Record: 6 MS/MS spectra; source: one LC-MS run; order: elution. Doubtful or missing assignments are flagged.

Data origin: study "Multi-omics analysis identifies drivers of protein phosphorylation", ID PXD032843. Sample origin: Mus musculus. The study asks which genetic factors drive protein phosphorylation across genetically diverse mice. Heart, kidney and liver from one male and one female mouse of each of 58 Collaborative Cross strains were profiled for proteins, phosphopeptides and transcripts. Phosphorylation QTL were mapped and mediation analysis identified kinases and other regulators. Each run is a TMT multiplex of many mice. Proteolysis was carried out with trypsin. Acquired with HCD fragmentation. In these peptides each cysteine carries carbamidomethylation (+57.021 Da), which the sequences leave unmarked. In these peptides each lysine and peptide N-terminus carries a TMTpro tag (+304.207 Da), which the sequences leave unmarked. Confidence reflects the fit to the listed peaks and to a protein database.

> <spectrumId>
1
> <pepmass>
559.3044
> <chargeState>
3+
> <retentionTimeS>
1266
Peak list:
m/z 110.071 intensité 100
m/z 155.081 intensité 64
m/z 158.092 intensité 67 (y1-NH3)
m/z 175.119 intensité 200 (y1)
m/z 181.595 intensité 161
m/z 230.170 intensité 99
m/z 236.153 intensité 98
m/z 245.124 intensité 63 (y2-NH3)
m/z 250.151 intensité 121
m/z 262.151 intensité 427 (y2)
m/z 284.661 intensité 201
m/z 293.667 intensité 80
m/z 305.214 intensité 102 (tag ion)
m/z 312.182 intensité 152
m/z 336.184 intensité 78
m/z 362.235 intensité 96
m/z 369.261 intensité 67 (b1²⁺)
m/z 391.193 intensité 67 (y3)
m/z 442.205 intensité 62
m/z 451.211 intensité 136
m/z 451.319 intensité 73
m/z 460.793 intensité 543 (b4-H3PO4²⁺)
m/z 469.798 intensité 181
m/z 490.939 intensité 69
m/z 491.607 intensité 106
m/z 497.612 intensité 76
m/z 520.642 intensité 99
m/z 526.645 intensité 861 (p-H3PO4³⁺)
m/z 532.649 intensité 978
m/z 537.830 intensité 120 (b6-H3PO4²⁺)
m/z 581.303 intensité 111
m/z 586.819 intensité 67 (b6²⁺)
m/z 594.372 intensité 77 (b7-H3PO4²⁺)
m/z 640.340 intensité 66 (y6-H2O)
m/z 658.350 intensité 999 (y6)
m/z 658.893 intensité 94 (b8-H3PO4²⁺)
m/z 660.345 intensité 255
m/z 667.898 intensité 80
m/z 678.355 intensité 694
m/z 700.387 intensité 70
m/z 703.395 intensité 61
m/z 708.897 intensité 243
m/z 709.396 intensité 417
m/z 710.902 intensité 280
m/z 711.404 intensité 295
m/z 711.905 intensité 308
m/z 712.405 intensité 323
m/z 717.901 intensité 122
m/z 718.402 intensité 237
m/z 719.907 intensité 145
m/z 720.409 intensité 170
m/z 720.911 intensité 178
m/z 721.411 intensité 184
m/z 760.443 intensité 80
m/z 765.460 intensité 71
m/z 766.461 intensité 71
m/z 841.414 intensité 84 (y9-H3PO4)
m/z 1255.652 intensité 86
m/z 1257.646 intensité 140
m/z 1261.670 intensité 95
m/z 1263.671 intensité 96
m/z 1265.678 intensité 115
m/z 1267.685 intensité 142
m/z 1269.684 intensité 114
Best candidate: KGGS[Phospho]PGLESR [confident]
Mods: phosphorylation on S4; Matched intensity: 32%; From protein: Polyhomeotic-like protein 3 (Phc3, Q8CHP6)

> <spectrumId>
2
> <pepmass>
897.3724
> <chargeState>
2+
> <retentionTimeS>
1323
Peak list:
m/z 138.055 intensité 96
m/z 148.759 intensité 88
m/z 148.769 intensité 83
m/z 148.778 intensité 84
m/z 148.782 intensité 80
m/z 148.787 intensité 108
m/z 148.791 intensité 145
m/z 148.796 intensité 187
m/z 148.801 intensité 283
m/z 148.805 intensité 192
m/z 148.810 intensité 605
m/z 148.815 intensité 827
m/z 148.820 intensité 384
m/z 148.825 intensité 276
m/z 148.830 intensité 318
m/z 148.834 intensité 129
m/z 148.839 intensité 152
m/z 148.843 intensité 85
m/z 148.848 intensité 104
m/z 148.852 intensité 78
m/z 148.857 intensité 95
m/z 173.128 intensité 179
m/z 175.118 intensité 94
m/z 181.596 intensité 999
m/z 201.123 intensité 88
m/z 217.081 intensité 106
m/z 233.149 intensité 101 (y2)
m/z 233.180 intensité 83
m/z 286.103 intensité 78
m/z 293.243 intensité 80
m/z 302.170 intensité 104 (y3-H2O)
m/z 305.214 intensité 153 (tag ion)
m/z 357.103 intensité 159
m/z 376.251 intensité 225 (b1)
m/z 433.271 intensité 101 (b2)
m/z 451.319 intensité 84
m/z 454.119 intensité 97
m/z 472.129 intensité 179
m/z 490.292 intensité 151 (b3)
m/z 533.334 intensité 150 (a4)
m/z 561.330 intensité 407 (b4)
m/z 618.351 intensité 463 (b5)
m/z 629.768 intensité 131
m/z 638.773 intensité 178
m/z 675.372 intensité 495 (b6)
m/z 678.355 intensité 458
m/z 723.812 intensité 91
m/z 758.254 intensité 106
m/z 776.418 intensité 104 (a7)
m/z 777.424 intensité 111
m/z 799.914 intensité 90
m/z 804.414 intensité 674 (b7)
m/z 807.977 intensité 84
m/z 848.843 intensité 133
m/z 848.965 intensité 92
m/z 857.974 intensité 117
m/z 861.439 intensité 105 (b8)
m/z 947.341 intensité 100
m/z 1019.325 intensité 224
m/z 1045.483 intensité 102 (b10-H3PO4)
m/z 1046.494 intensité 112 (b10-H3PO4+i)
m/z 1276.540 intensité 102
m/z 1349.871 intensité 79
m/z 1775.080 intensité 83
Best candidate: AGGAGGEGS[Phospho]DDDTSLT [possible]; alternatively AGGAGGEGSDDDTS[Phospho]LT [unlikely]; alternatively AGGAGGEGSDDDT[Phospho]SLT [unlikely]
Localization is not certain.
From protein: START domain-containing protein 10 (Stard10, Q9JMD3)

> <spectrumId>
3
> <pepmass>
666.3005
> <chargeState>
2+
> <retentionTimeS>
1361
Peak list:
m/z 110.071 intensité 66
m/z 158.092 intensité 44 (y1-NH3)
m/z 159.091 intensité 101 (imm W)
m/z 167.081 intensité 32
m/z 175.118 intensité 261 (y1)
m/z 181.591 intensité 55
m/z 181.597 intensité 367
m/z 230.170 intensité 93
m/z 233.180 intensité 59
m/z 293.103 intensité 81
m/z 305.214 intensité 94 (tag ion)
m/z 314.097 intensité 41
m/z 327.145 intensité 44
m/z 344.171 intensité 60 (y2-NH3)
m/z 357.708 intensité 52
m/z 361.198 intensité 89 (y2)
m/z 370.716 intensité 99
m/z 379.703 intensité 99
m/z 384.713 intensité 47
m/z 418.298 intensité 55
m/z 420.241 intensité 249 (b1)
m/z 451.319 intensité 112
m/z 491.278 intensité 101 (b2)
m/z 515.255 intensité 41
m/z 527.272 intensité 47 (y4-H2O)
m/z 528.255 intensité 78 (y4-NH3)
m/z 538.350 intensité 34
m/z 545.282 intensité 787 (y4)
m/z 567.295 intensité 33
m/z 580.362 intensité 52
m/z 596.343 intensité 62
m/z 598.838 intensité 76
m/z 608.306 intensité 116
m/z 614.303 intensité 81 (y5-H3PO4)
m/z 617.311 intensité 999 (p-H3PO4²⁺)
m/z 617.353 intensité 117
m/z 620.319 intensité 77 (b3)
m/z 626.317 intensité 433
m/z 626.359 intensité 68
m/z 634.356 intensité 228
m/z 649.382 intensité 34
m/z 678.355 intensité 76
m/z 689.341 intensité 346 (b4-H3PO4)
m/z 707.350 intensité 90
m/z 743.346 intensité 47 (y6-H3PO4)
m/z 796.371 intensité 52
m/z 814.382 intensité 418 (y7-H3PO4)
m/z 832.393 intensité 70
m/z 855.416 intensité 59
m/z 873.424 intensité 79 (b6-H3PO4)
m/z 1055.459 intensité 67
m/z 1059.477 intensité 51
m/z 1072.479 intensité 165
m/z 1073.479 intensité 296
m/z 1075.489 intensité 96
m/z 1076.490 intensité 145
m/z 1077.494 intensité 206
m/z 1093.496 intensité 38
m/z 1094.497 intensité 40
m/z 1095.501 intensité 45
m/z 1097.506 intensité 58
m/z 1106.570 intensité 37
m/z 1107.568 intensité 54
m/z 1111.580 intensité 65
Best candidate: DAES[Phospho]PSWR [confident]
Mods: phosphorylation on S4; Matched intensity: 48%; From protein: Unconventional myosin-Ic (Myo1c, Q9WTI7)

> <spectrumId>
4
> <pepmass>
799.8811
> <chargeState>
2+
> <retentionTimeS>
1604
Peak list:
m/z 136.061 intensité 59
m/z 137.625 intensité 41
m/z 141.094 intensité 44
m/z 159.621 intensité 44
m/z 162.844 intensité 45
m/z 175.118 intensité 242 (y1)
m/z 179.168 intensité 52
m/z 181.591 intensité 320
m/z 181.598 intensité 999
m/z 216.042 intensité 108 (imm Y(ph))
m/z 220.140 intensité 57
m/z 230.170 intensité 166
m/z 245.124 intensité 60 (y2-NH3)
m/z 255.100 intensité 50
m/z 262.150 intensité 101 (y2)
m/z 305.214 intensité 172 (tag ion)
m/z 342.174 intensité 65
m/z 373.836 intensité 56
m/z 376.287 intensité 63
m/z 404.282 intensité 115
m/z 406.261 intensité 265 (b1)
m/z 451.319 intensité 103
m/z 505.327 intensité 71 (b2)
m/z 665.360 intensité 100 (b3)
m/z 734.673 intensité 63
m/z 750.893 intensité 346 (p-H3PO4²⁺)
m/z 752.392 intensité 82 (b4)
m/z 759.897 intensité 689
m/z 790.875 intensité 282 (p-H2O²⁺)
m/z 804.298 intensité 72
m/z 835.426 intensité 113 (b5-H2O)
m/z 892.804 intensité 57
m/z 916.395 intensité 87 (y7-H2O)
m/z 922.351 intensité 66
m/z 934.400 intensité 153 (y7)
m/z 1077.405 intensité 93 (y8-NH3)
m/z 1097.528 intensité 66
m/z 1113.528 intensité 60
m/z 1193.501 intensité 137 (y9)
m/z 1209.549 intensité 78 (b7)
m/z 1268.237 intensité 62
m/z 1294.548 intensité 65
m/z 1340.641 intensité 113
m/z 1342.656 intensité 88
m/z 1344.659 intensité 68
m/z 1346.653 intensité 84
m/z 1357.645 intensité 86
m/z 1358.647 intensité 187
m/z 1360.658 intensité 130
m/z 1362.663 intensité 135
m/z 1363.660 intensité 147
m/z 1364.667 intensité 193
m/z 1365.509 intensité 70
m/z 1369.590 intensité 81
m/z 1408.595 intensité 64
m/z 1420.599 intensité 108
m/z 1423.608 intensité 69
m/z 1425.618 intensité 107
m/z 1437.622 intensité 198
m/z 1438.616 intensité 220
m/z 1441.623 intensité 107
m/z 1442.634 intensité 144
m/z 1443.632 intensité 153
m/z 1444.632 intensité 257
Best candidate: TVCSTY[Phospho]LQSR [confident]
Mods: phosphorylation on Y6; Matched intensity: 28%; From protein: Homeodomain-interacting protein kinase 3 (Hipk3, Q9ERH7)

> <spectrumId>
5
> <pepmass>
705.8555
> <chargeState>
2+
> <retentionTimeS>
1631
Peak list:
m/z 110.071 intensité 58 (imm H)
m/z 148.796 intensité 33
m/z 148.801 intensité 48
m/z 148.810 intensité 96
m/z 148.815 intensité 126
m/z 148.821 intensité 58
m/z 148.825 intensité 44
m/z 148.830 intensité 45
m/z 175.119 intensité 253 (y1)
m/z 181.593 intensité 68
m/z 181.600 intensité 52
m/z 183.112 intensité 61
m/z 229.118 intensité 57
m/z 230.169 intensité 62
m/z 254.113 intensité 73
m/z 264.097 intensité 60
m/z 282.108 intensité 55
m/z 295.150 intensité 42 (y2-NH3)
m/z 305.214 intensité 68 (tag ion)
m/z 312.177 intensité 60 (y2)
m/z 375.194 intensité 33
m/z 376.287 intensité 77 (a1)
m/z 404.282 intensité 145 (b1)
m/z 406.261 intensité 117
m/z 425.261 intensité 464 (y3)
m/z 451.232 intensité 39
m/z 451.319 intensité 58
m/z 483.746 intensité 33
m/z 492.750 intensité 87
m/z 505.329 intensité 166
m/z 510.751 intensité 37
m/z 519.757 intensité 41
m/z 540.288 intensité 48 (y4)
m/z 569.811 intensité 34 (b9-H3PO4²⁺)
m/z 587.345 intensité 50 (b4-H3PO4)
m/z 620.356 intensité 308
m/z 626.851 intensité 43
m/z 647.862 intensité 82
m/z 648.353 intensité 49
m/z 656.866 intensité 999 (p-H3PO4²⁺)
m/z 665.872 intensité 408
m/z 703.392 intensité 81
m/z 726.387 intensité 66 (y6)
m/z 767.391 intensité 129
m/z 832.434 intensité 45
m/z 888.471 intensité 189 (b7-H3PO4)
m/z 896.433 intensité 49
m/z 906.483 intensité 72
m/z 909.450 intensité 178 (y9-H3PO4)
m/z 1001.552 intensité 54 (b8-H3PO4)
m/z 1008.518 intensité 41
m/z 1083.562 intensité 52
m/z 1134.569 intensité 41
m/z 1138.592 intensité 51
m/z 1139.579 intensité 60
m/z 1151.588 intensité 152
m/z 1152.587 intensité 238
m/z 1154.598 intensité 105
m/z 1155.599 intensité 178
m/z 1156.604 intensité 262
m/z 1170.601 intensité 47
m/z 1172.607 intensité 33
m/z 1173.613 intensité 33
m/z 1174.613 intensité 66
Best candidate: VGGS[Phospho]SVDLHR [confident]
Mods: phosphorylation on S4; Matched intensity: 40%

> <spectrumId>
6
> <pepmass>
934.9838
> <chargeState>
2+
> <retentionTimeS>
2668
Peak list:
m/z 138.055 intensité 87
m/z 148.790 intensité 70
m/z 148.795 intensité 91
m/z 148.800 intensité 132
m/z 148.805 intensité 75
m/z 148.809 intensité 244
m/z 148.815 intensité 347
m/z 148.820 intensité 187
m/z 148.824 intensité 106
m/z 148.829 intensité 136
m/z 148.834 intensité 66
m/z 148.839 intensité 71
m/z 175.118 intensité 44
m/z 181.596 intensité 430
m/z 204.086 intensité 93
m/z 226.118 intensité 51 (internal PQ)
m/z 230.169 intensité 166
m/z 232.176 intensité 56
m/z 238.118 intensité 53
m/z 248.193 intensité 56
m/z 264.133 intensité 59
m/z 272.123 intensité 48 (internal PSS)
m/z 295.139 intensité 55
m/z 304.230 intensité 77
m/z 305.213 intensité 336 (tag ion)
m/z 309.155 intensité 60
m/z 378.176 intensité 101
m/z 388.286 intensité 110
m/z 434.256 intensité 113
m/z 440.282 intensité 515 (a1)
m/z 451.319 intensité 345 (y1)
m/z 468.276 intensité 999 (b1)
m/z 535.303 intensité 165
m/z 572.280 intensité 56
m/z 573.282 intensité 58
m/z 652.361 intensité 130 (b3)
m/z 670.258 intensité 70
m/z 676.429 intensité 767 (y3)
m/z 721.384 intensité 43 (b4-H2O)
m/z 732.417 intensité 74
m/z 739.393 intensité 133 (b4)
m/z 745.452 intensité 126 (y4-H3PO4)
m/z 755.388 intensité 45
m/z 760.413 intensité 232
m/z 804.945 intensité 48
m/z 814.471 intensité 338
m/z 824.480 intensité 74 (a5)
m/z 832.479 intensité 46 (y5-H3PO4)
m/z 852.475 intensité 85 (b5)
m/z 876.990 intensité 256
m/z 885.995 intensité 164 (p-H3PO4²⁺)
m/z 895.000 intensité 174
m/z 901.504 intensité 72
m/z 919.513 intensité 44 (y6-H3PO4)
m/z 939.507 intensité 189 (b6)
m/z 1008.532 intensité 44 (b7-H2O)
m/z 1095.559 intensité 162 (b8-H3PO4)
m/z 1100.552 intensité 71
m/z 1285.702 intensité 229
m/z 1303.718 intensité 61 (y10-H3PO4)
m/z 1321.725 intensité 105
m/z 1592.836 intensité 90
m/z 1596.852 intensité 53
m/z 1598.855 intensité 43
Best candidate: YPSSISSS[Phospho]PQK [probable]
Mods: phosphorylation on S8; Matched intensity: 45%